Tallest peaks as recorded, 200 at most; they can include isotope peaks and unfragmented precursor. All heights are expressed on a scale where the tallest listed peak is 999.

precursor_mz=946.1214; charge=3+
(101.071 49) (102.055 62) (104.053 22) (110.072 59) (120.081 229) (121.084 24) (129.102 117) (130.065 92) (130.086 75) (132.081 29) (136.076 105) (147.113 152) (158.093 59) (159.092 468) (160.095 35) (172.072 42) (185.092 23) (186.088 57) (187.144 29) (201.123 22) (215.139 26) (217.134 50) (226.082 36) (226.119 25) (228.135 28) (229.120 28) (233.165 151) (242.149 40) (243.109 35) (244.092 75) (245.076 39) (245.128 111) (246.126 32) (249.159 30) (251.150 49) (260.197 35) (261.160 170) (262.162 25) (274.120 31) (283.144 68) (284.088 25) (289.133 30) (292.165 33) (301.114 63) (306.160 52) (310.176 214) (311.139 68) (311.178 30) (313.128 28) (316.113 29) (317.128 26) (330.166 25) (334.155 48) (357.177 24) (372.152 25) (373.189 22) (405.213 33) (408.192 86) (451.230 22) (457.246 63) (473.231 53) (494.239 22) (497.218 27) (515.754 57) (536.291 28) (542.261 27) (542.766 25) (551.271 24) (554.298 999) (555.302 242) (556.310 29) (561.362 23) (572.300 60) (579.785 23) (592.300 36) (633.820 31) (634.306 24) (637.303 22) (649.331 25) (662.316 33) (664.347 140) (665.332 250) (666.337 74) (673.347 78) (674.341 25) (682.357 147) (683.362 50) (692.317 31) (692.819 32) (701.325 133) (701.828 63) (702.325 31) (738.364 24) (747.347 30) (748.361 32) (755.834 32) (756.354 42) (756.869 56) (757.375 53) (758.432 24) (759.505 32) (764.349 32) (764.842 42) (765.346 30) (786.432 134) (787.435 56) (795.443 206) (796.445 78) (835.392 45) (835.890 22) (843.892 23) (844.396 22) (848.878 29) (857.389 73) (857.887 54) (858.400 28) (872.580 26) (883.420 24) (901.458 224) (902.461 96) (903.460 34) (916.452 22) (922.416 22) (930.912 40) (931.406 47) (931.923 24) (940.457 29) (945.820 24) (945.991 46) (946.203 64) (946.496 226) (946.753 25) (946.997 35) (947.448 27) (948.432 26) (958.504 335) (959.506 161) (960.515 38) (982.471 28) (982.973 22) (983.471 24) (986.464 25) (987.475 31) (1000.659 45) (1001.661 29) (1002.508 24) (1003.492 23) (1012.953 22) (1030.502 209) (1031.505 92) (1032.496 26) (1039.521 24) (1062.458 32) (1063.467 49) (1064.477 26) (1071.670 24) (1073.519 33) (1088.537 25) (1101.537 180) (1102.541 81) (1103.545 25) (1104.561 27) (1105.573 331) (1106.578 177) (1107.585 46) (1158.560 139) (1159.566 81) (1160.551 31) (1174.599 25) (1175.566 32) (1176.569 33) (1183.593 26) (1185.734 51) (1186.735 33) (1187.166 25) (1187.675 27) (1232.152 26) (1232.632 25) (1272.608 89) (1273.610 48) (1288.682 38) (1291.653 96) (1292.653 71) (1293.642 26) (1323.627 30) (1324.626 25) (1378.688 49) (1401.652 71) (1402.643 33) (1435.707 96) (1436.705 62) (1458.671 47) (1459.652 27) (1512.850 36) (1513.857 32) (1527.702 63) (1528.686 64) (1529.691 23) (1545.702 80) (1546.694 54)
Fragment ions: 147.113 = y1, 310.176 = y2, 457.246 = y3, 554.298 = y4, 682.357 = y5, 795.443 = y6, 958.504 = y7, 1105.573 = y8, 1291.653 = y9, 1378.688 = y10, 1435.707 = y11, 186.088 = b2, 317.128 = b3, 473.231 = b4, 572.300 = b5, 673.347 = b6, 786.432 = b7, 901.458 = b8, 451.230 = b8^2, 1030.502 = b9, 515.754 = b9^2, 1101.537 = b10, 551.271 = b10^2, 1158.560 = b11, 579.785 = b11^2, 1272.608 = b12, 1401.652 = b13, 701.325 = b13^2, 1458.671 = b14, 1545.702 = b15, 129.102 = y1-H2O, 130.086 = y1-NH3, 292.165 = y2-H2O, 536.291 = y4-H2O, 665.332 = y5-NH3, 692.317 = b13-H2O^2, 692.819 = b13-NH3^2, 1527.702 = b15-H2O, 1528.686 = b15-NH3, 764.349 = b15-H2O^2, 764.842 = b15-NH3^2, 857.389 = b16-H2O^2, 1012.953 = b18-NH3^2, 158.093 = a2, 289.133 = a3, 758.432 = a7, 1002.508 = a9, 172.072 = int GN, 187.144 = int TL-CO, 201.123 = int VT, 215.139 = int TL, 217.134 = int PF-CO, 226.082 = int NE-H2O, 226.119 = int QP, 229.120 = int LD, 242.149 = int IQ, 243.109 = int AGN, 244.092 = int NE, 245.076 = int DE, 245.128 = int PF, 246.126 = int SW-CO, 274.120 = int SW, 283.144 = int FY-CO, 301.114 = int GNE, 306.160 = int WF-CO, 311.139 = int FY, 316.113 = int DEA, 330.166 = int TLD, 334.155 = int WF, 372.152 = int EAGN, 373.189 = int QPF, 405.213 = int YIQ, 408.192 = int PFY, 497.218 = int WFY, 101.071 = Imm-Q, 102.055 = Imm-E, 104.053 = Imm-M, 120.081 = Imm-F, 136.076 = Imm-Y, 159.092 = Imm-W, 121.084 = Imm-F iso1, 160.095 = Imm-W iso1, 311.178 = y2 iso1, 555.302 = y4 iso1, 556.310 = y4 iso2, 666.337 = y5-NH3 iso1, 683.362 = y5 iso1, 701.828 = b13^2 iso1, 702.325 = b13^2 iso2, 765.346 = b15-NH3^2 iso1, 787.435 = b7 iso1, 796.445 = y6 iso1, 857.887 = b16-H2O^2 iso1, 902.461 = b8 iso1, 903.460 = b8 iso2, 959.506 = y7 iso1, 960.515 = y7 iso2, 1031.505 = b9 iso1, 1102.541 = b10 iso1, 1103.545 = b10 iso2, 1106.578 = y8 iso1, 1107.585 = y8 iso2, 1159.566 = b11 iso1, 1273.610 = b12 iso1, 1292.653 = y9 iso1, 1402.643 = b13 iso1, 1436.705 = y11 iso1, 1529.691 = b15-NH3 iso1, 1546.694 = b15 iso1
Proposed peptide: NAMRVTLDEAGNEGSWFYIQPFYK, 0.99
Formula: C130H186N32O38S
Explained intensity: 73%
From protein: Inositol 1,4,5-trisphosphate-gated calcium channel ITPR1 (Itpr1, P11881)
Position in protein: 145-168
Order not shown by the fragments: N1-A2

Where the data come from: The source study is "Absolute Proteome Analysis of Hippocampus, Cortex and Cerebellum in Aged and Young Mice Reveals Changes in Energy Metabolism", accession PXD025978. Source species: Mus musculus. Experimental condition: strain: C57BL/10J; extract: SDS lysate, MED FASP LysC and trypsin digest. Digestion protease: trypsin. Instrument = Q Exactive HF; fragmentation = HCD.